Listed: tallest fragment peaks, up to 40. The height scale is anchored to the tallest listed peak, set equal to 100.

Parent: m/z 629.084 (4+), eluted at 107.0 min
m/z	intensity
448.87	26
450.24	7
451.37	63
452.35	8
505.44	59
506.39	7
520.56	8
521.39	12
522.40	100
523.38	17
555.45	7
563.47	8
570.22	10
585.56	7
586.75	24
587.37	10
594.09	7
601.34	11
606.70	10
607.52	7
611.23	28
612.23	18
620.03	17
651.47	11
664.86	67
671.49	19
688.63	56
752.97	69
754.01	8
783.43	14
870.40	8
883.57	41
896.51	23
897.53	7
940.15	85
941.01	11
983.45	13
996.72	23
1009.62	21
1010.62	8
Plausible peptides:
  (tmtpro)-YWELIYEDSM(ox)DLIAK(tmtpro) (0.99)
Calculated monoisotopic mass: 2512.3057 Da
Share of listed intensity explained: 59%
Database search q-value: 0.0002
Organism: Homo sapiens
Measured neutral mass: 2512.307 Da
Residues the ladder does not order: Y1-E3, D8-S9, M10-D11
Labelled peaks:
y1	451.37
y2	522.40
y6	1010.62
y9^2	671.49
y10^2	752.97
b3	783.43
b4	896.51
b5	1009.62
b7^2	651.47
b11^2	883.57
b12^2	940.15
b13^2	996.72
b5^2 or y2-NH3	505.44
y1 iso1	452.35
y2 iso1	523.38
b4 iso1	897.53

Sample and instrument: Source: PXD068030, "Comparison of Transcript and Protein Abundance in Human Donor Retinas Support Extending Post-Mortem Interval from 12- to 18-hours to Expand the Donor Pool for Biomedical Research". Sampled organism(s): Homo sapiens. Experimental condition: material: retina (macular punch inferior to fovea); mixed in multiplex: post-mortem interval 12 h and 18 h, 7 donors; fraction: high pH fraction 29% acetonitrile. The protease here was trypsin. Spectra were recorded on Orbitrap Eclipse using CID fragmentation. Low-resolution MS/MS; allow 0.5 m/z on fragment masses.